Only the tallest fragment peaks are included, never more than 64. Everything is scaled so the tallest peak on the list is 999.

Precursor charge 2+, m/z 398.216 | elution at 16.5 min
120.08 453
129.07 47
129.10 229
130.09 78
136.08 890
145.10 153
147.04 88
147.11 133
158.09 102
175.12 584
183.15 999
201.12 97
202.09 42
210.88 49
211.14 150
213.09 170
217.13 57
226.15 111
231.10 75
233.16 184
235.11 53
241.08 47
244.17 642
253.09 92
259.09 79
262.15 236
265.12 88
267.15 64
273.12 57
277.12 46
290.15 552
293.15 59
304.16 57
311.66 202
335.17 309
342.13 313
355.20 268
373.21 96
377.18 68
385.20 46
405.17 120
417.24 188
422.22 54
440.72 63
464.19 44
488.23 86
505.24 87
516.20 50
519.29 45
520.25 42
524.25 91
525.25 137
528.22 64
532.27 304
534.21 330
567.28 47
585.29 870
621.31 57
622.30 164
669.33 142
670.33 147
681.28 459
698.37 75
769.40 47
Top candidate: PLPDEPK (almost certain, 99%)
Calculated monoisotopic mass: 794.4174 Da; Cleavages seen: 6 of 6; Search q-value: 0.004; From protein: Structural maintenance of chromosomes flexible hinge domain-containing protein 1 (SMCHD1, A6NHR9); Protein positions: 1143-1149; Taxon: Homo sapiens
Assigned peaks: y1-H2O (129.10), y1-NH3 (130.09), y1 (147.11), a2 (183.15), b2 (211.14), y2-H2O (226.15), y2 (244.17), y5(2+) (293.15), internal-PDE (342.13), y3-H2O (355.20), y3 (373.21), y4 (488.23), y5-H2O (567.28), y5 (585.29), y6 (698.37)

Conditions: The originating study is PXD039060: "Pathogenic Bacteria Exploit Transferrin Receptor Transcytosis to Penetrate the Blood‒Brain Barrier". The sample was sourced from Homo sapiens. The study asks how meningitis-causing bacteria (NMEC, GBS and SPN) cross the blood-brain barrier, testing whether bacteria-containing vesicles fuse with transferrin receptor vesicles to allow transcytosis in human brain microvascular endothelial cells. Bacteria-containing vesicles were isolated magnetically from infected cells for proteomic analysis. Recorded for this sample: strain: HBMEC (human brain microvascular endothelial cells). Protein cleavage by trypsin. Instrument: Q Exactive HF; fragmentation: HCD.